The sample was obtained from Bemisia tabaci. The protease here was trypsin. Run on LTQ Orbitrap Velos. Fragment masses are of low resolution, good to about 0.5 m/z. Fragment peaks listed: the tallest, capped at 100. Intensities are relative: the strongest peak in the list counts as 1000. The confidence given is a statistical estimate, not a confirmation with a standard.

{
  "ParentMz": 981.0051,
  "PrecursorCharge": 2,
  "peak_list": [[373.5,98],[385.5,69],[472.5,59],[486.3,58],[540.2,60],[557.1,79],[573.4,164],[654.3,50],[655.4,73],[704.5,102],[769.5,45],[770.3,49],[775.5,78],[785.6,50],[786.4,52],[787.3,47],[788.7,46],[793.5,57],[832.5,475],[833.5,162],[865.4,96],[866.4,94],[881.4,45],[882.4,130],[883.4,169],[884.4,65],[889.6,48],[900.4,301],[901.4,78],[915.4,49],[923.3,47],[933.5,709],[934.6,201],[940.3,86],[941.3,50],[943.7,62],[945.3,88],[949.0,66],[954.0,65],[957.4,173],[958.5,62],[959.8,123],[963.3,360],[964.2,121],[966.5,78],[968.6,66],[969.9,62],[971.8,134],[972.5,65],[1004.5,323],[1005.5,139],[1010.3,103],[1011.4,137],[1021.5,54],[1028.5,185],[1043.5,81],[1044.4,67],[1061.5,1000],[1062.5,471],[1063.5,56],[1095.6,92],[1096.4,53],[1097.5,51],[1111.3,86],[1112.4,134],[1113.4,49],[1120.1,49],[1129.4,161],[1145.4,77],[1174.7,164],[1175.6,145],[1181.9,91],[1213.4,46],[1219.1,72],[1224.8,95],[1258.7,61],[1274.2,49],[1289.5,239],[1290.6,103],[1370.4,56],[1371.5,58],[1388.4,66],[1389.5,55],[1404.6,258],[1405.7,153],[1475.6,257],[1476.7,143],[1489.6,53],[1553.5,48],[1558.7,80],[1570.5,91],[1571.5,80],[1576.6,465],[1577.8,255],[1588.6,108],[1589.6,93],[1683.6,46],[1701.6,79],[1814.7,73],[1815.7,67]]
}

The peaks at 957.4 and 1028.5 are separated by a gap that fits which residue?
Delta = 71.1; match: alanine (A) (residue mass 71.0).

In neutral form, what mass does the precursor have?
1959.996 Da, found by subtracting 1.00728 from the m/z and multiplying the difference by 2.

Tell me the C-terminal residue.
Residue: lysine (K).

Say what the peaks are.
- 573.4: y5+
- 704.5: y6+
- 775.5: y7+
- 832.5: y8+
- 933.5: y9+
- 1004.5: y10+
- 1061.5: y11+
- 1174.7: y12+
- 1289.5: y13+
- 1404.6: y14+
- 1475.6: y15+
- 1576.6: y16+
- 486.3: b5+
- 557.1: b6+
- 900.4: b9+
- 957.4: b10+
- 1028.5: b11+
- 1129.4: b12+
- 1388.4: b15+
- 1489.6: b16+
- 1588.6: b17+
- 1701.6: b18+
- 1814.7: b19+
- 915.4: y9-H2O+
- 1043.5: y11-H2O+
- 1558.7: y16-H2O+
- 540.2: b6-NH3+
- 654.3: b7-H2O+
- 770.3: b8-NH3+
- 882.4: b9-H2O+
- 883.4: b9-NH3+
- 940.3: b10-NH3+
- 1010.3: b11-H2O+
- 1011.4: b11-NH3+
- 1111.3: b12-H2O+
- 1112.4: b12-NH3+
- 1370.4: b15-H2O+
- 1371.5: b15-NH3+
- 1570.5: b17-H2O+
- 1683.6: b18-H2O+
- 971.8: parent-H2O++
- 833.5: y8+ isotope
- 884.4: b9-NH3+ isotope
- 901.4: b9+ isotope
- 934.6: y9+ isotope
- 941.3: b10-NH3+ isotope
- 958.5: b10+ isotope
- 1005.5: y10+ isotope
- 1062.5: y11+ isotope
- 1113.4: b12-NH3+ isotope
- 1175.6: y12+ isotope
- 1290.6: y13+ isotope
- 1389.5: b15+ isotope
- 1405.7: y14+ isotope
- 1476.7: y15+ isotope
- 1577.8: y16+ isotope
- 1589.6: b17+ isotope
- 1815.7: b19+ isotope

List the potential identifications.
* GNNVTADDLGATGAMTVLLK, secure